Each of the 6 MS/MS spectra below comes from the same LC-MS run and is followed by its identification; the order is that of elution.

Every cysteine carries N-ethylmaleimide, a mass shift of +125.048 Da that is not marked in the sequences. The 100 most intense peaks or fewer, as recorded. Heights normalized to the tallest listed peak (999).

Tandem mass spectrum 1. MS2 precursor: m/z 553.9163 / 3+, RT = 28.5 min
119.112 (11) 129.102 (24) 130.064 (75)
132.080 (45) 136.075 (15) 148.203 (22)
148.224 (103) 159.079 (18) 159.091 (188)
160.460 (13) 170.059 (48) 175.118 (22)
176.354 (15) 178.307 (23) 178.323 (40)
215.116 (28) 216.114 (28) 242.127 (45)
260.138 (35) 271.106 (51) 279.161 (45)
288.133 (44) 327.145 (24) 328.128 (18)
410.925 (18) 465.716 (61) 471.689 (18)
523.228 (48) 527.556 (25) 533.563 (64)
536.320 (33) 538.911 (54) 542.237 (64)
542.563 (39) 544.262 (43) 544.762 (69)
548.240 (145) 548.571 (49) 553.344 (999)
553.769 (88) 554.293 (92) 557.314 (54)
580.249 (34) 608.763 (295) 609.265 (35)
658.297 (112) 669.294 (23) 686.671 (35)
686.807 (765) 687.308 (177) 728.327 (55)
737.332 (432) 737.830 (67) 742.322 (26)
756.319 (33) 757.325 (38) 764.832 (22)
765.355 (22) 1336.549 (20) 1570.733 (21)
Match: WTGVGNDEEDERPR, 99%
Formula: C68H102N22O27 | Cleavages seen: 9 of 13 | Residues the ladder does not order: E8-D10, E11-P13
Fragment assignments: 159.091 Imm-W, 175.118 y1, 260.138 a2, 279.161 y4²⁺, 288.133 b2, 327.145 b3-H2O, 465.716 y7²⁺, 523.228 y8²⁺, 548.240 precursor-NH3³⁺, 548.571 precursor-NH3³⁺ 13C, 557.314 y4, 580.249 y9²⁺, 608.763 y10²⁺, 609.265 y10²⁺ 13C, 658.297 y11²⁺, 686.807 y12²⁺, 687.308 y12²⁺ 13C, 728.327 y13-H2O²⁺, 737.332 y13²⁺, 737.830 y13²⁺ 13C

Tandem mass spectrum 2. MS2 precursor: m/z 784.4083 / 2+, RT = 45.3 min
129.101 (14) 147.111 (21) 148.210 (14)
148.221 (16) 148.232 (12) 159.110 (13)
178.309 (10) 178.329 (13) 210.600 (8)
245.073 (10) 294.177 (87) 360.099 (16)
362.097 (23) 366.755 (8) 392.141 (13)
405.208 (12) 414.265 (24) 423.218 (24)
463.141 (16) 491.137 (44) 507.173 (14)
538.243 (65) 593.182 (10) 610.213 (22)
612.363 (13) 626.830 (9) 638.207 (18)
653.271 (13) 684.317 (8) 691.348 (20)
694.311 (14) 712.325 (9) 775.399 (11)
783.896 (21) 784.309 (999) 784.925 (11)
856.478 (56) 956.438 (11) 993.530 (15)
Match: SVEATSHPFPTPGIK, 90%
Formula: C71H110N18O22 | Cleavages seen: 7 of 14 | Residues the ladder does not order: S1-V2, A4-S6, P8-F9, P10-T11, P12-I14
Fragment assignments: 129.101 y1-H2O, 147.111 y1, 159.110 a2, 414.265 y4, 612.363 y6, 626.830 y12²⁺, 691.348 y13²⁺, 694.311 b7-H2O, 775.399 precursor-H2O²⁺, 856.478 y8, 956.438 b9, 993.530 y9

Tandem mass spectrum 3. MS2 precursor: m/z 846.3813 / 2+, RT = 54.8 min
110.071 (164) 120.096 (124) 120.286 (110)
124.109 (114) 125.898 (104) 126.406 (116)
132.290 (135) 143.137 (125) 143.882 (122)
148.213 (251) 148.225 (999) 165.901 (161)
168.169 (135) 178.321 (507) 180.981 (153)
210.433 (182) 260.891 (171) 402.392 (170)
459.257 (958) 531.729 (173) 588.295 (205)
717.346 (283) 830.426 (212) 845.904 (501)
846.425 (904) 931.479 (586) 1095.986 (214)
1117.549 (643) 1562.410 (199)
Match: GMQEEWTLEEPASGK, 90%
Formula: C72H110N18O27S | Cleavages seen: 6 of 14 | Residues the ladder does not order: G1-E5, P11-K15
Fragment assignments: 459.257 y5, 588.295 y6, 717.346 y7, 830.426 y8, 931.479 y9, 1117.549 y10

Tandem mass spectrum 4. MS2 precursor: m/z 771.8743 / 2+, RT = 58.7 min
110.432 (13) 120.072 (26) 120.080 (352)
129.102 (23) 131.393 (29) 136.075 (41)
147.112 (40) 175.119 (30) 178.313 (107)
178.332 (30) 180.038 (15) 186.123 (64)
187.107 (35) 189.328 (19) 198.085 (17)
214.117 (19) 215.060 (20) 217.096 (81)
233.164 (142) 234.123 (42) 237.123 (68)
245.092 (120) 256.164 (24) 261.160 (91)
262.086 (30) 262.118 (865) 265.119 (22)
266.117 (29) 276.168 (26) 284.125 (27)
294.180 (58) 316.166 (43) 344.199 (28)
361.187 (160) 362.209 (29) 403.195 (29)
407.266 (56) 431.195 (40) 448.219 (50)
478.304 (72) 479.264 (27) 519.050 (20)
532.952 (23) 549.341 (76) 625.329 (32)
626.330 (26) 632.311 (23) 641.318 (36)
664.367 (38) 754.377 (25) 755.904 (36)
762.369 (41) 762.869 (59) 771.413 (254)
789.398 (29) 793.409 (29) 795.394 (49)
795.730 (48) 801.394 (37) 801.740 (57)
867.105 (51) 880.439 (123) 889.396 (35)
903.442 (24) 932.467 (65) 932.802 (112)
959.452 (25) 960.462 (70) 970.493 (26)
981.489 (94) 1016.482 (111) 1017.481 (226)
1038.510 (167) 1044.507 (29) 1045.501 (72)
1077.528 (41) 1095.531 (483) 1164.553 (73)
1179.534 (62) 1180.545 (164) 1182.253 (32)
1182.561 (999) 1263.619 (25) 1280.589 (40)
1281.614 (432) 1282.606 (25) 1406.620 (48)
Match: FNVSGGTSEDAALFK, 99%
Formula: C68H103N17O24 | Cleavages seen: 13 of 14 | Residues the ladder does not order: F1-N2
Fragment assignments: 120.080 Imm-F, 129.102 y1-H2O, 147.112 y1, 186.123 internal NV-CO, 187.107 internal VS, 214.117 internal NV, 234.123 a2, 245.092 b2-NH3, 256.164 internal AAL, 262.118 b2, 276.168 y2-H2O, 294.180 y2, 361.187 b3, 407.266 y3, 431.195 b4-NH3, 448.219 b4, 478.304 y4, 549.341 y5, 632.311 y13-H2O²⁺, 641.318 y13²⁺, 664.367 y6, 762.869 precursor-H2O²⁺, 793.409 y7, 880.439 y8, 981.489 y9, 1038.510 y10, 1077.528 y11-H2O, 1095.531 y11, 1164.553 y12-H2O, 1182.561 y12, 1263.619 y13-H2O
Probable co-eluting peptide: FLTYGGNYSTYVR, charge 2, m/z 770.87; its peaks: 175.119 y1, 261.160 b2, 362.209 b3, 625.329 y5, 959.452 y8, 1016.482 y9, 1280.589 y11

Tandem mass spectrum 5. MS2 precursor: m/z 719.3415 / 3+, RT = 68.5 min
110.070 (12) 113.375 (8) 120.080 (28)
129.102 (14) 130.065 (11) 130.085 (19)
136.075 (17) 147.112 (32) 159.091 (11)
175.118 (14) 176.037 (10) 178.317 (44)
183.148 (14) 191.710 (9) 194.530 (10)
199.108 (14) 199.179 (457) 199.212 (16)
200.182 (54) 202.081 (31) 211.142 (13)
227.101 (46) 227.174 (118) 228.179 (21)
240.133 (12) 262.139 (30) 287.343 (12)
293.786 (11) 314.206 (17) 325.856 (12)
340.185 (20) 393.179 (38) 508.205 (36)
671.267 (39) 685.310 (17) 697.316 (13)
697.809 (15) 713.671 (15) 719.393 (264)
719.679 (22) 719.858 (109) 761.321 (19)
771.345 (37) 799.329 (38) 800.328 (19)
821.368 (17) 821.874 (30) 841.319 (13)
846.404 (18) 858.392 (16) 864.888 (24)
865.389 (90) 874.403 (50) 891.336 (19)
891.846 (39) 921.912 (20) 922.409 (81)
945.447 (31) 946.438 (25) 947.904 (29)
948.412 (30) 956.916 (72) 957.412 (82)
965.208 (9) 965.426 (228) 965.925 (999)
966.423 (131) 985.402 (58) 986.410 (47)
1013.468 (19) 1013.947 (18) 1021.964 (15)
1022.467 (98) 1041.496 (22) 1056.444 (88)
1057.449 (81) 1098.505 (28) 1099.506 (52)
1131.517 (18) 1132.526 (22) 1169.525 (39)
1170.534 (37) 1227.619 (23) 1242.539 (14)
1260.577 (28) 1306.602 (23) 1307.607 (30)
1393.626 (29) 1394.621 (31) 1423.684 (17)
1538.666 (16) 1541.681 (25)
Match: LISNSTFSHIAWQYDMDK, 99%
Formula: C97H142N24O30S | Cleavages seen: 15 of 17 | Residues the ladder does not order: T6-F7, S8-H9
Fragment assignments: 110.070 Imm-H, 120.080 Imm-F, 129.102 y1-H2O, 130.085 y1-NH3, 136.075 Imm-Y, 147.112 y1, 159.091 Imm-W, 199.179 a2, 200.182 a2 13C, 202.081 internal SN, 227.174 b2, 228.179 b2 13C, 262.139 y2, 314.206 b3, 393.179 y3, 508.205 y4, 671.267 y5, 697.316 y11²⁺, 713.671 precursor-NH3³⁺, 799.329 y6, 800.328 y6 13C, 821.368 y13²⁺, 821.874 y13²⁺ 13C, 864.888 y14²⁺, 921.912 y15²⁺, 956.916 y16-NH3²⁺, 957.412 y16-NH3²⁺ 13C, 965.426 y16²⁺, 985.402 y7, 986.410 y7 13C, 1021.964 y17²⁺, 1056.444 y8, 1057.449 y8 13C, 1169.525 y9, 1170.534 y9 13C, 1393.626 y11, 1394.621 y11 13C

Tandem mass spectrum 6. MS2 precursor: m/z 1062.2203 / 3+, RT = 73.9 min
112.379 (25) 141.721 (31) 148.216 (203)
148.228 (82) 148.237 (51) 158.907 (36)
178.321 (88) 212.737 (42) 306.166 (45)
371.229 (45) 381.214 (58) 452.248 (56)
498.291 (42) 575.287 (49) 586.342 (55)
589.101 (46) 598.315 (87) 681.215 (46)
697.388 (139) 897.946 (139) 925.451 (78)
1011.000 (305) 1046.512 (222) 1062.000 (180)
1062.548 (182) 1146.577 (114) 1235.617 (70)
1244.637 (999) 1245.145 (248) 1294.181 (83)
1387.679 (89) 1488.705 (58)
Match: EVGIAQVPVSIAPEPTEQTSLLHSDTAPAAR, 90%
Formula: C138H226N38O48 | Cleavages seen: 8 of 30 | Residues the ladder does not order: E1-Q6, P8-V9, S10-I11, P13-E14, P15-L22, H23-D25, T26-R31
Fragment assignments: 371.229 internal VSIA, 381.214 b4-H2O, 452.248 b5-H2O, 586.342 y6, 598.315 b6, 697.388 b7, 897.946 y17²⁺, 925.451 y9, 1011.000 y19²⁺, 1046.512 y20²⁺, 1146.577 y22²⁺, 1235.617 y24-H2O²⁺, 1244.637 y24²⁺, 1245.145 y24²⁺ 13C, 1294.181 y25²⁺

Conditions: Species listed for the study: Yarrowia lipolytica and Rhodotorula toruloides. The sample: strain: IFO0880; material: cells; method: label-free data-dependent acquisition, Orbitrap Fusion Lumos. Protease: trypsin. Fragmentation = HCD.